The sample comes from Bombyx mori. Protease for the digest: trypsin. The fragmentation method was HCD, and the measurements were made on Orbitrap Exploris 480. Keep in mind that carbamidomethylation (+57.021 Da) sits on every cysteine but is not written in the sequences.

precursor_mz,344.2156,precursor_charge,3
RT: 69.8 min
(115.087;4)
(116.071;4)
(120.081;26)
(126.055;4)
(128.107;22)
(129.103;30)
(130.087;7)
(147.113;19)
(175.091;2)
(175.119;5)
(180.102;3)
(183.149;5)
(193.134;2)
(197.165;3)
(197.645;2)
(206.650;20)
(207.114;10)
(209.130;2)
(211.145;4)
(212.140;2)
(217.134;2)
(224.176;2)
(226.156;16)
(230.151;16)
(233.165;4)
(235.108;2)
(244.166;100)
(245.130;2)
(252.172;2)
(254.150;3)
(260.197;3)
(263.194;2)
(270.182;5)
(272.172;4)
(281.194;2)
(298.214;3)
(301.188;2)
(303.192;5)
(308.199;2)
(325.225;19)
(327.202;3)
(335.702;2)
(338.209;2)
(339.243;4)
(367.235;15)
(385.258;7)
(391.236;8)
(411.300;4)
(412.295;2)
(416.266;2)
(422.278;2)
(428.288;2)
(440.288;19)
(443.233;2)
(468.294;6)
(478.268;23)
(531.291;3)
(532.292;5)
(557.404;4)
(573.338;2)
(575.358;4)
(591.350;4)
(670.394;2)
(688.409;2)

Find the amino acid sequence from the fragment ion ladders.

With a charge of 3+, the precursor at m/z 344.2156 amounts to 1029.625 Da as a neutral molecule.

y ladder as read from the C-terminus, with water plus a proton (19.018) as the base:
y1 147.113: +128.095 = K
y2 244.166: +97.053 = P
y3 391.236: +147.070 = F
y4 478.268: +87.032 = S
y5 591.350: +113.082 = L/I
y6 688.409: +97.059 = P
Final y -> MH+: 342.22 = a gap that this step does not resolve

Start at 1.007 (a proton) and follow the b series from the N-terminus:
b2 230.151: +229.144 = a gap that may be K + T (this step gives no order)
b4 440.288: +210.137 = a gap that may be L/I + P (this step gives no order)

Between the cleavages of b 230.151 and y 688.409, by the precursor mass: 113.08 = L/I

What the steps support is <229.144>LPLSFPK; they leave the rest open. Mass does not tell L from I, so L stands for either.

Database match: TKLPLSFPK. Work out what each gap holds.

229.144 = TK (calculated 229.143)
Whole peptide: calculated 1029.622 Da, measured 1029.625.

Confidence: 99%
Fragment assignments: 120.081 F immonium | 129.103 y1-H2O | 130.087 y1-NH3 | 147.113 y1 | 183.149 internal-LP-CO | 207.114 internal-SF-CO | 211.145 internal-LP | 212.140 b2-H2O | 217.134 internal-FP-CO | 226.156 y2-H2O | 230.151 b2 | 235.108 internal-SF | 244.166 y2 | 245.130 internal-FP | 325.225 b3-H2O | 335.702 y6-H2O²⁺ | 338.209 precursor-H2O³⁺ | 339.243 internal-KLP | 391.236 y3 | 412.295 a4 | 422.278 b4-H2O | 440.288 b4 | 478.268 y4 | 573.338 y5-H2O | 591.350 y5 | 670.394 y6-H2O | 688.409 y6